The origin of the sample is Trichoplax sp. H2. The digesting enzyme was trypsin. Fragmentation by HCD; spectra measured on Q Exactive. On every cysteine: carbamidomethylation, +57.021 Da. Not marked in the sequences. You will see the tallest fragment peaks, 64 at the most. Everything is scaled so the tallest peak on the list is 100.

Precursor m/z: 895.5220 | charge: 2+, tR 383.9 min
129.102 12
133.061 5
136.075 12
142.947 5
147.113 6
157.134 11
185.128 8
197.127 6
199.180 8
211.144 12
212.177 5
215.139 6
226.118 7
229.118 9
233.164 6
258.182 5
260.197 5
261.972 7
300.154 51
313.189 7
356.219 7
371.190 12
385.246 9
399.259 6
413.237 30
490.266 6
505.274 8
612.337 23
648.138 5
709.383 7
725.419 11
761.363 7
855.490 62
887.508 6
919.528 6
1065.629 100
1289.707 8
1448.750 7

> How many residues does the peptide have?
16 residues in total.

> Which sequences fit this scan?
{"AIDLAQLPIPQLEQLK": "almost certain"}

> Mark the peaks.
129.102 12 y1-H2O+
133.061 5 unassigned
136.075 12 unassigned
142.947 5 unassigned
147.113 6 y1+
157.134 11 a2+
185.128 8 b2+
197.127 6 unassigned
199.180 8 unassigned
211.144 12 LP internal
212.177 5 unassigned
215.139 6 unassigned
226.118 7 PQ internal
229.118 9 ID internal
233.164 6 unassigned
258.182 5 unassigned
260.197 5 y2+
261.972 7 unassigned
300.154 51 b3+
313.189 7 LAQ internal
356.219 7 unassigned
371.190 12 QLE internal
385.246 9 a4+
399.259 6 unassigned
413.237 30 b4+
490.266 6 unassigned
505.274 8 unassigned
612.337 23 b6+
648.138 5 unassigned
709.383 7 PQLEQL internal
725.419 11 b7+
761.363 7 unassigned
855.490 62 y7+
887.508 6 unassigned
919.528 6 unassigned
1065.629 100 y9+
1289.707 8 unassigned
1448.750 7 unassigned